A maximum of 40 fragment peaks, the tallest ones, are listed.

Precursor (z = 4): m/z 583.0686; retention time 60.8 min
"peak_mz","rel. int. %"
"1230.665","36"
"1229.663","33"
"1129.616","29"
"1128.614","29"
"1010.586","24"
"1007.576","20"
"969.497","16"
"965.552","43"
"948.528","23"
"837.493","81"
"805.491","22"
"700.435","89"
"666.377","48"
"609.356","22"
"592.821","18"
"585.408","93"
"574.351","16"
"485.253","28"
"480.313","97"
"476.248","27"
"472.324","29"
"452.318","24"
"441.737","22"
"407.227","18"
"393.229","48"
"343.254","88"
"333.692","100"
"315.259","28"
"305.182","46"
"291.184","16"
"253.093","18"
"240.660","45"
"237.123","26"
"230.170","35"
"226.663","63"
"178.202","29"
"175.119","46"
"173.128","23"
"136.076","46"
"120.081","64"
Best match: (+229.16)-LHEGFSSITYQHDLALLR (prob. 99%)
PTMs: a TMT 6/10/11-plex tag on the N-terminus
Matched intensity: 79%
Cleavages seen: 13 of 17
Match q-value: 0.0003
Annotation: immonium F (120.081) | immonium Y (136.076) | y1 (175.119) | whole tag (230.170) | b2^2 (240.660) | internal HD (253.093) | b3^2 (305.182) | a1 (315.259) | b4^2 (333.692) | b1 (343.254) | b5^2 (407.227) | b6-H2O^2 (441.737) | a2 (452.318) | y4 (472.324) | b2 (480.313) | b7-H2O^2 (485.253) | y5 (585.408) | b3 (609.356) | b4 (666.377) | y6 (700.435) | y7 (837.493) | y8-NH3 (948.528) | y8 (965.552) | b7-H2O (969.497) | y9 (1128.614) | y9 M+1 (1129.616) | y10 (1229.663) | y10 M+1 (1230.665)

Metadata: Taxonomy: Mus musculus. Conditions of this sample: run type: fraction series; material: liver; genotype: Hlcs floxed; time: 24 h fasted; tmt mix: eGFP-injected control and iCre-injected Hlcs liver knockout; fraction: 8. Proteolytic enzyme: trypsin. The instrument was Orbitrap Fusion Lumos, and the fragmentation method was HCD.